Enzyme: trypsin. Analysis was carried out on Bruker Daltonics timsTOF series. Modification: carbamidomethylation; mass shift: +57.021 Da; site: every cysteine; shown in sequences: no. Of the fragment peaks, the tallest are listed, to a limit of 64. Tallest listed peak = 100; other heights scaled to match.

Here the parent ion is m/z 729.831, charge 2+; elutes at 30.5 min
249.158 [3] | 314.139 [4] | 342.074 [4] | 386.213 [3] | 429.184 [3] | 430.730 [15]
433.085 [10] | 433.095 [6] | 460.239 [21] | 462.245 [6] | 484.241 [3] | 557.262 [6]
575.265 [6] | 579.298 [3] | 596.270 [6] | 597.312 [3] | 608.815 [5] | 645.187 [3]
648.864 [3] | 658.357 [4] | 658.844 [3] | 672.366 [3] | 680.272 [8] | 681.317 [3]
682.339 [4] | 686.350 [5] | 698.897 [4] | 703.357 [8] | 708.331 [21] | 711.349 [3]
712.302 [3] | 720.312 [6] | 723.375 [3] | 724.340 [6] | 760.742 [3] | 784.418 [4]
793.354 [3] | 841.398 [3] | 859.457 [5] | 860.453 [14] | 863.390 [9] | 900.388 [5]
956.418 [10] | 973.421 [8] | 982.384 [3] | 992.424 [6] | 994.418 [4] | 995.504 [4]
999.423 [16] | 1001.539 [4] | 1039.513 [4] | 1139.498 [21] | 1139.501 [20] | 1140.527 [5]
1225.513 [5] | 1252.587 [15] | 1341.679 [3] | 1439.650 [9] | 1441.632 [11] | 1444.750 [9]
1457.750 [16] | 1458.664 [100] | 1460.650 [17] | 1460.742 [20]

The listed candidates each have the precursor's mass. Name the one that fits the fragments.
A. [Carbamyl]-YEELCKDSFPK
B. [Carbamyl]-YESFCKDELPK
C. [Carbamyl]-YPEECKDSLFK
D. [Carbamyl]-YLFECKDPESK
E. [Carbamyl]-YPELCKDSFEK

It's D: [Carbamyl]-YLFECKDPESK.

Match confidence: 85%
Marked peaks: y4 (460.239), y5 (575.265), b4 (596.270), y6 (703.357), y7 (863.390), b7-NH3 (982.384), y8 (992.424), b7 (999.423), y9 (1139.501), b9 (1225.513), y10 (1252.587)